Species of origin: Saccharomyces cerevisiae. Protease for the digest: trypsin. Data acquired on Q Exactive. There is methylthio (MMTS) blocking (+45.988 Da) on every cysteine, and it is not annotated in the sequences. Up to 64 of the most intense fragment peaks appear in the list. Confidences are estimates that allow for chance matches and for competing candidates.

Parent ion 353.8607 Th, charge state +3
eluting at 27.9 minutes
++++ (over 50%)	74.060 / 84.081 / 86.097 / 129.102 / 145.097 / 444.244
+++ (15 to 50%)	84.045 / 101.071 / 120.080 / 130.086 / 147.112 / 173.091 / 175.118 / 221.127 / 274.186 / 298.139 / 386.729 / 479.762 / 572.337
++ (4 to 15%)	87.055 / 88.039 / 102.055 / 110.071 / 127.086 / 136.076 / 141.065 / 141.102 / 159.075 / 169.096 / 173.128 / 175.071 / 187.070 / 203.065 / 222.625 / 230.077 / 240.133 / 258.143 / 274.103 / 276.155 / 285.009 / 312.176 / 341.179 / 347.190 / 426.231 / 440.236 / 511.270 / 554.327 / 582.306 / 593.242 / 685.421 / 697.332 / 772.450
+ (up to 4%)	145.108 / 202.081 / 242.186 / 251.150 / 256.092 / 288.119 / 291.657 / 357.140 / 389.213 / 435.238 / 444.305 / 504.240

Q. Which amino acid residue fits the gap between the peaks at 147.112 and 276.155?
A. A residue mass of 129.043, that of glutamate (E), matches the observed gap of 129.043.

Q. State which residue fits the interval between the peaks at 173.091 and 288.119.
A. Taking the difference yields 115.028, in agreement with aspartate (D), residue mass 115.027.

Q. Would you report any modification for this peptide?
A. Negative.

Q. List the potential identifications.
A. TADSIKPAEK (0.99)

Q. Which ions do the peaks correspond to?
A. 74.06 is y(1)²⁺; 84.05 is imm(E-H2O); 84.08 is imm(K-NH3); 86.10 is imm(L/I); 88.04 is imm(D); 102.06 is imm(E); 129.10 is y(1)-H2O; 130.09 is y(1)-NH3; 141.10 is int(PA-CO); 145.10 is a(2); 147.11 is y(1); 159.08 is int(AD-CO); 169.10 is int(PA); 173.09 is b(2); 175.07 is int(DS-CO); 187.07 is int(AD); 203.07 is int(DS); 222.63 is y(4)²⁺; 242.19 is int(IK); 256.09 is int(ADS-H2O); 258.14 is y(2)-H2O; 274.10 is int(ADS); 276.16 is y(2); 288.12 is b(3); 298.14 is int(PAE); 347.19 is y(3); 357.14 is b(4)-H2O; 386.73 is y(7)²⁺; 426.23 is y(4)-H2O; 435.24 is y(8)-H2O²⁺; 444.24 is y(4); 479.76 is y(9)²⁺; 554.33 is y(5)-H2O; 572.34 is y(5); 685.42 is y(6); 772.45 is y(7)

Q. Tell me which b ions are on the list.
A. b2 and b3.